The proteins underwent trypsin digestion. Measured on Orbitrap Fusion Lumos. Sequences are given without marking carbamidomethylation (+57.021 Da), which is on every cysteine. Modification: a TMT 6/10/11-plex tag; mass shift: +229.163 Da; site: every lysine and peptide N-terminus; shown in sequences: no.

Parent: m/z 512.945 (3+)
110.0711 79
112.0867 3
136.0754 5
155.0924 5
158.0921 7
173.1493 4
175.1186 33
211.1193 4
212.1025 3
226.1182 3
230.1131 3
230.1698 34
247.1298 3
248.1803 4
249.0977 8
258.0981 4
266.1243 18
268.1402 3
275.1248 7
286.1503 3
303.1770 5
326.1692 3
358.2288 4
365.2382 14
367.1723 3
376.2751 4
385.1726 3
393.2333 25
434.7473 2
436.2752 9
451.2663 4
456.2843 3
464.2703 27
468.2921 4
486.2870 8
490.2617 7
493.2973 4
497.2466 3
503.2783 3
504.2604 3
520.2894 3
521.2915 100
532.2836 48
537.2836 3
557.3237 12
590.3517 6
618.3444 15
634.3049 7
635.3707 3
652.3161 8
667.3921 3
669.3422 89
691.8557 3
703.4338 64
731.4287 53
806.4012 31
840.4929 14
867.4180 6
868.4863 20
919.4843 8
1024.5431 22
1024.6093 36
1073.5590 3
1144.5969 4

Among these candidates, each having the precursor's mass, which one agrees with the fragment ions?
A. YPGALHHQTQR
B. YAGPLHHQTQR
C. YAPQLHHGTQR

B fits best.

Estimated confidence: 0.99
Explained peaks: 175.1186 y1+; 303.1770 y2+; 532.2836 y4+; 669.3422 y5+; 806.4012 y6+; 919.4843 y7+; 1073.5590 y9+; 537.2836 y9++; 1144.5969 y10+; 393.2333 b1+; 464.2703 b2+; 521.2915 b3+; 618.3444 b4+; 731.4287 b5+; 868.4863 b6+; 434.7473 b6++; 503.2783 b7++; 158.0921 y1-NH3+; 286.1503 y2-NH3+; 652.3161 y5-NH3+; 326.1692 y5-H2O++; 365.2382 a1+; 436.2752 a2+; 493.2973 a3+; 590.3517 a4+; 703.4338 a5+; 840.4929 a6+; 212.1025 QT-H2O internal; 226.1182 AGP internal; 230.1131 QT internal; 247.1298 HH-CO internal; 266.1243 HQ internal; 275.1248 HH internal; 367.1723 HQT internal; 110.0711 Imm-H; 112.0867 Imm-R-NH3; 136.0754 Imm-Y; 230.1698 whole tag